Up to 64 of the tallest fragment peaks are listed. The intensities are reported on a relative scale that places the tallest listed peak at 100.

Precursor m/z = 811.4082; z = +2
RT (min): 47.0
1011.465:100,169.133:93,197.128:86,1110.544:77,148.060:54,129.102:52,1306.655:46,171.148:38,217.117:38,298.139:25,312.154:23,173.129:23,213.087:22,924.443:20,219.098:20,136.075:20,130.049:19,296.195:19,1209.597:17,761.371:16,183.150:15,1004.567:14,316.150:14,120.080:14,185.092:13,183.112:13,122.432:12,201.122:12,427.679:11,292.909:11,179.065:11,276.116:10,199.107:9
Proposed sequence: ISDPVVSYRETVGAE
ID confidence: confident
Alternative assignments: none found
Modifications: none | Molecular formula: C70H112N18O26 | Bond coverage: 10 of 14 | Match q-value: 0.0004 | Precursor neutral mass: 1620.802 Da | Order taken from the database: I1-S2, R9-V12
Interpreted peaks: 130.049 [y1-H2O]; 136.075 [Y immonium]; 148.060 [y1]; 169.133 [internal PV-CO]; 173.129 [a2]; 183.112 [b2-H2O]; 185.092 [internal DP-CO]; 197.128 [internal PV]; 201.122 [b2]; 213.087 [internal DP]; 219.098 [y2]; 276.116 [y3]; 296.195 [internal PVV]; 298.139 [b3-H2O]; 312.154 [internal DPV]; 316.150 [b3]; 761.371 [y7]; 924.443 [y8]; 1011.465 [y9]; 1110.544 [y10]; 1209.597 [y11]; 1306.655 [y12]

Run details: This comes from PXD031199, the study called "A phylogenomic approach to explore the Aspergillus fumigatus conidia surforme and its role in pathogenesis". Sample conditions: material: conidial surface peptides (trypsin shaving); medium: potato dextrose agar. The enzyme used for digestion was trypsin. Instrument | Q Exactive HF.